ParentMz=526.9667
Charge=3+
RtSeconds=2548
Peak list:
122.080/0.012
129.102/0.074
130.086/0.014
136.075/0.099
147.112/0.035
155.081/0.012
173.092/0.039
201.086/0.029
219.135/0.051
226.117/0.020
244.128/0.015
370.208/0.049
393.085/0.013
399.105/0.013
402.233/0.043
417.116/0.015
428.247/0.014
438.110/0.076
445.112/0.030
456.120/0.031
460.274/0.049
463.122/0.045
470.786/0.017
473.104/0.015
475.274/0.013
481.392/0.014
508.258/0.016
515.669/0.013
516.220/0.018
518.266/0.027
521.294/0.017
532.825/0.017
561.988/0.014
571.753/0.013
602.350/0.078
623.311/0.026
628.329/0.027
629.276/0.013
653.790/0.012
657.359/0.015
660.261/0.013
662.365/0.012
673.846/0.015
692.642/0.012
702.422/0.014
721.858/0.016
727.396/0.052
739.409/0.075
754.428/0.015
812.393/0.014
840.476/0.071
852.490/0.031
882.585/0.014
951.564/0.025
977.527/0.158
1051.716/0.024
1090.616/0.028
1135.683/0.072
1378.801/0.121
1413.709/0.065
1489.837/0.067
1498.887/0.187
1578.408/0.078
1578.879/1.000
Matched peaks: y1+ (147.112), y4+ (402.233), y6+ (602.350), y7+ (739.409), y7++ (370.208), y8+ (852.490), y9+ (951.564), y10++ (532.825), y11+ (1135.683), y13+ (1378.801), y13+++ (460.274), y14++ (754.428), b2+ (201.086), b6+ (628.329), b7+ (727.396), b8+ (840.476), b10+ (1090.616), y1-H2O+ (129.102), y1-NH3+ (130.086), y14-H2O+ (1489.837), b13-H2O++ (657.359), a2+ (173.092), precursor-NH3+++ (521.294), precursor+ (1578.879), int. DKAI (428.247)
Proposed peptide: AEDKAIVIHISPGTK
Estimated confidence: secure
Precursor mass error: +0.4 ppm
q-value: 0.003
Source protein: Interferon alpha/beta receptor 1 (IFNAR1, P17181)
Residues: 137-151

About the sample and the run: Sample from Homo sapiens. The peptides under study were measured in the absence of a protease digestion step. The instrument in this experiment was Orbitrap Fusion Lumos.